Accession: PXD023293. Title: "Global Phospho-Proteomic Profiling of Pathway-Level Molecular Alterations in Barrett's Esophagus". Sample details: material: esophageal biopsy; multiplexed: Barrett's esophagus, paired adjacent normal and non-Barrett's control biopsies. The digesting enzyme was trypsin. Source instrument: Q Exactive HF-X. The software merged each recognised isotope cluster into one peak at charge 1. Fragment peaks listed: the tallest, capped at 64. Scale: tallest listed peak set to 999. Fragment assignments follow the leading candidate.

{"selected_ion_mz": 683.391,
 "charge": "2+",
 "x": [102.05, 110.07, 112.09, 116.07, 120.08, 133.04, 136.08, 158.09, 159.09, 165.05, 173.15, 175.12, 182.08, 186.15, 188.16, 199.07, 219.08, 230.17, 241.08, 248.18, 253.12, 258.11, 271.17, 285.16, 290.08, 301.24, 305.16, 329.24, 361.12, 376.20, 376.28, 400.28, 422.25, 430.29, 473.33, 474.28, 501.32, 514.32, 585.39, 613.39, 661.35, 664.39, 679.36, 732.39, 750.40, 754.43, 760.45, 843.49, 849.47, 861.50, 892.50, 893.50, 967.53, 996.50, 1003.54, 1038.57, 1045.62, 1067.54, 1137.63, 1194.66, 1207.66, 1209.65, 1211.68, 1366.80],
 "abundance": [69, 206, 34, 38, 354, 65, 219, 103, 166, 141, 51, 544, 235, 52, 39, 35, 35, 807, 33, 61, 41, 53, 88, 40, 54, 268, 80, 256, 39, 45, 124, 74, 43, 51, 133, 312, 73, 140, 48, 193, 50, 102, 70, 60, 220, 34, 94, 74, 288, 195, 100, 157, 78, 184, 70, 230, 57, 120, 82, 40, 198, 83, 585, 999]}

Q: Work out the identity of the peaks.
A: 175.12 -> y1, 474.28 -> y3, 329.24 -> b1, 430.29 -> b2, 501.32 -> b3, 664.39 -> b4, 892.50 -> b6, 158.09 -> y1-NH3, 271.17 -> y2-NH3, 301.24 -> a1, 473.33 -> a3, 112.09 -> imm. R-NH3, 136.08 -> imm. Y, 159.09 -> imm. W, 230.17 -> intact tag

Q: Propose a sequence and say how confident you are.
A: (+229.16)-VTAYLDWIR (near certain, 99%)

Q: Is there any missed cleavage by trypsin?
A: There are none.

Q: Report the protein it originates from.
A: Transmembrane protease serine 11D (TMPRSS11D, O60235), residues 405 to 413.

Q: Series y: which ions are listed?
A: y1 and y3.